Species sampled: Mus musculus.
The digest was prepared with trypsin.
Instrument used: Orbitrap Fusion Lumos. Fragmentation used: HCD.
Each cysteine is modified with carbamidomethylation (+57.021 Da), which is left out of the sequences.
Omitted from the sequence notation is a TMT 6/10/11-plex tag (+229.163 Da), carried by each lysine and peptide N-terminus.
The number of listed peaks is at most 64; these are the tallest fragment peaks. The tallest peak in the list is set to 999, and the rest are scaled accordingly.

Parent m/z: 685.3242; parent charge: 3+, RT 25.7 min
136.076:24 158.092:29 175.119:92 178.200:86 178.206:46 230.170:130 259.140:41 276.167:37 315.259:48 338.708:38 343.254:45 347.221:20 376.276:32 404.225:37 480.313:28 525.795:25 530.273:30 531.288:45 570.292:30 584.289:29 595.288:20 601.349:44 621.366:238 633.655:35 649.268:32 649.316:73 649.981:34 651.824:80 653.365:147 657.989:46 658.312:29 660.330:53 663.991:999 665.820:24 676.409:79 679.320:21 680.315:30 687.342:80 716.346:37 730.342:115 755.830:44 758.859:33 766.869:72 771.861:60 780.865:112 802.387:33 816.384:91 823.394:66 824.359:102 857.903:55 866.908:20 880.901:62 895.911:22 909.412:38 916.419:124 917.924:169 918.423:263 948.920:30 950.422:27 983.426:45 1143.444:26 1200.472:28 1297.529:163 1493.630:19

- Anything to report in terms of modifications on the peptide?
  Yes, it bears oxidation on M13.

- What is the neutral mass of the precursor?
  Neutral mass: 2052.951 Da; formula: (m/z − 1.00728) × 3.

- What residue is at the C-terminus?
  R, that is, arginine.

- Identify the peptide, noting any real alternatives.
  1. LHGRPGCCYETAM[Oxidation]TR	99%

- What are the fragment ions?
  136.076 [imm. Y]; 158.092 [y1-NH3]; 175.119 [y1]; 230.170 [tag ion]; 259.140 [y2-NH3]; 276.167 [y2]; 315.259 [a1]; 338.708 [b4-NH3^2]; 343.254 [b1]; 347.221 [b4^2]; 480.313 [b2]; 531.288 [y5-CH4SO]; 584.289 [b8^2]; 595.288 [y5]; 660.330 [y6-CH4SO]; 663.991 [precursor-CH4SO^3]; 665.820 [b9^2]; 676.409 [b4-NH3]; 679.320 [precursor-H2O^3]; 730.342 [b10^2]; 771.861 [b11-H2O^2]; 780.865 [b11^2]; 816.384 [b12^2]; 823.394 [y7-CH4SO]; 880.901 [b13-H2O^2]; 983.426 [y8-CH4SO]; 1200.472 [y10-CH4SO]; 1297.529 [y11-CH4SO]